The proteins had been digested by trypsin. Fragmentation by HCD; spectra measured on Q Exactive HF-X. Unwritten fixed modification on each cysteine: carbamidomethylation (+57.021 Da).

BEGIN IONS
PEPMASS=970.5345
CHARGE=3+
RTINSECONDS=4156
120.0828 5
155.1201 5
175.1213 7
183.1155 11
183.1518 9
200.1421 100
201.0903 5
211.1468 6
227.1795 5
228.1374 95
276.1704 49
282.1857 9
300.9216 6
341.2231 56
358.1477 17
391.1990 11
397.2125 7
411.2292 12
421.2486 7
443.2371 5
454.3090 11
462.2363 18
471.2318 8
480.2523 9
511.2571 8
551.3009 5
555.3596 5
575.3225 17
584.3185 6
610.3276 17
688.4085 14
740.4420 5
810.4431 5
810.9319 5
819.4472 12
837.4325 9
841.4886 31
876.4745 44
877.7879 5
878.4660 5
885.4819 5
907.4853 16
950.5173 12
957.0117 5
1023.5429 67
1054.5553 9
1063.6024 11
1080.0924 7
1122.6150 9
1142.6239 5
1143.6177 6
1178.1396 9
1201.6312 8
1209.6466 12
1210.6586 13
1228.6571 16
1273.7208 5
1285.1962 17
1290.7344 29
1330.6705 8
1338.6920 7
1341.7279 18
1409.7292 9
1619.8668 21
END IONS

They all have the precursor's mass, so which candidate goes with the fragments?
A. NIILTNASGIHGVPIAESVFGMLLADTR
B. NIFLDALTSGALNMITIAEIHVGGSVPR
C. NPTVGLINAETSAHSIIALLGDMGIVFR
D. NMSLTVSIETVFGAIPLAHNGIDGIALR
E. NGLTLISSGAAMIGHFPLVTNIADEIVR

Choice A, NIILTNASGIHGVPIAESVFGMLLADTR. b and y ions with a match: 24 for A, 3 for B, 3 for C, 1 for D and 1 for E.

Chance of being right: 0.99
Ions assigned:
120.0828: immonium F
175.1213: y1
183.1518: internal-PI-28
200.1421: a2
201.0903: internal-AE
211.1468: internal-PI
227.1795: internal-II
228.1374: b2
276.1704: y2
282.1857: internal-PIA
341.2231: b3
391.1990: y3
411.2292: internal-PIAE
454.3090: b4
462.2363: y4
555.3596: b5
575.3225: y5
688.4085: y6
740.4420: b7
810.4431: b8-17
819.4472: y7
876.4745: y8
957.0117: y18^2
1023.5429: y9
1122.6150: y10
1209.6466: y11
1210.6586: y11 M+1
1228.6571: y24^2
1285.1962: y25^2
1290.7344: b13
1338.6920: y12
1341.7279: y26^2
1409.7292: y13
1619.8668: y15